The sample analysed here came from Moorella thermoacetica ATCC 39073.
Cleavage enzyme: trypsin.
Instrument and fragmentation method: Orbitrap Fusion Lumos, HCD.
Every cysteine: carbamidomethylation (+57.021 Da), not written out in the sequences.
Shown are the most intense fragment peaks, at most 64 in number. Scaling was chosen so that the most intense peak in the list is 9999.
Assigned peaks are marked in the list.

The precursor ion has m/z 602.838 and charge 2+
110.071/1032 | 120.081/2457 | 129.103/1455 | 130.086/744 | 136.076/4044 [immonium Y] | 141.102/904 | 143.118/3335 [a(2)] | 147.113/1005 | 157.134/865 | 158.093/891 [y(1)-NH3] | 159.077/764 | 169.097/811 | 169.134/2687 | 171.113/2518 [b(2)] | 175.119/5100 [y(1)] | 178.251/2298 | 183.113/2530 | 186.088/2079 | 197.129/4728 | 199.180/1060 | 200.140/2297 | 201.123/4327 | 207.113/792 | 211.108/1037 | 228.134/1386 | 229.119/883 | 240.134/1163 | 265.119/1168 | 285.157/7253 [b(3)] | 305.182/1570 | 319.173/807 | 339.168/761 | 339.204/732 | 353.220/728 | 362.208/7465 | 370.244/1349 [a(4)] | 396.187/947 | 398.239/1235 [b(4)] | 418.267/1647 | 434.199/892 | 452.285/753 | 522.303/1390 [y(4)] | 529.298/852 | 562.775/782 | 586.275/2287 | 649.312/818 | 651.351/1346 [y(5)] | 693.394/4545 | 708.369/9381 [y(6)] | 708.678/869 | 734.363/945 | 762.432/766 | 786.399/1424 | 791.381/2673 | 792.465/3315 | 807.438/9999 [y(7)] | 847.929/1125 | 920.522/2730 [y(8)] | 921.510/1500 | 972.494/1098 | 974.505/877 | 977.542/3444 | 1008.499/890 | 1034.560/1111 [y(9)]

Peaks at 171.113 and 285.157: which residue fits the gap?
The gap comes to 114.044. The residue that fits is asparagine (N), residue mass 114.043.

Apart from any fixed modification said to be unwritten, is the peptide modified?
No reportable modification.

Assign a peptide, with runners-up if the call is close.
1. GLNIVGELYAR (99%)